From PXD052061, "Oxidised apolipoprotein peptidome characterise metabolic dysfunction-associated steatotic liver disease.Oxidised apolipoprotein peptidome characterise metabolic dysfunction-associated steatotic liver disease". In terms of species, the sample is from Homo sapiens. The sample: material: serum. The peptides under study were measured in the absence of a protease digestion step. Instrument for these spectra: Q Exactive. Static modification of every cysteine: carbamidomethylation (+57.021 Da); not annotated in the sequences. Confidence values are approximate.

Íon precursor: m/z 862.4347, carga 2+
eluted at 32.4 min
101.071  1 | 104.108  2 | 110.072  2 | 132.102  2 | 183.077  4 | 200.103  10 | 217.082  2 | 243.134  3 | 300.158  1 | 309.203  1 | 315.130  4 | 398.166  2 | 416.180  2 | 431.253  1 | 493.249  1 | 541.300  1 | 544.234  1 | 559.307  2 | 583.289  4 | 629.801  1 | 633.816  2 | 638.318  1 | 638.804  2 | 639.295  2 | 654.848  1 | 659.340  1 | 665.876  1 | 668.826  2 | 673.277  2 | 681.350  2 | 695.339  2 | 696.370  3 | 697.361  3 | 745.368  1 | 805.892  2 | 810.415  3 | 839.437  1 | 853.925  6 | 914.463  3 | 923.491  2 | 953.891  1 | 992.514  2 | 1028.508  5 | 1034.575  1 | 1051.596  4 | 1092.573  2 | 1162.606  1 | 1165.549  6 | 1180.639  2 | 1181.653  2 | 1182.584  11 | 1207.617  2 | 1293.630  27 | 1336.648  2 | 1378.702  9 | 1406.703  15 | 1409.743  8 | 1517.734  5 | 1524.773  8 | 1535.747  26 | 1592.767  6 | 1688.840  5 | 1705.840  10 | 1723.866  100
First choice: AQDTQEKLNHQLEGL
How sure: firm, 99%
Mass error: +0.7 ppm
Explained intensity: 83%
Cleavages seen: 13 of 14
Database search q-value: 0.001
Observed mass: 1722.855 Da
Peak assignments: 101.071 [imm Q] | 110.072 [imm H] | 132.102 [y1] | 183.077 [b2-17] | 200.103 [b2] | 217.082 [internal DT] | 243.134 [internal LE] | 300.158 [y3-18] | 315.130 [b3] | 398.166 [b4-18] | 416.180 [b4] | 431.253 [y4] | 493.249 [internal LNHQ] | 541.300 [y5-18] | 544.234 [b5] | 559.307 [y5] | 583.289 [b10^2+] | 638.318 [b11-18^2+] | 638.804 [b11-17^2+] | 654.848 [y11^2+] | 673.277 [b6] | 695.339 [b12-17^2+] | 696.370 [y6] | 810.415 [y7] | 853.925 [p-17^2+] | 914.463 [b8] | 923.491 [y8] | 1028.508 [b9] | 1034.575 [y9-17] | 1051.596 [y9] | 1162.606 [y10-18] | 1165.549 [b10] | 1180.639 [y10] | 1293.630 [b11] | 1378.702 [a12] | 1406.703 [b12] | 1409.743 [y12] | 1517.734 [b13-18] | 1524.773 [y13] | 1535.747 [b13] | 1592.767 [b14] | 1723.866 [p]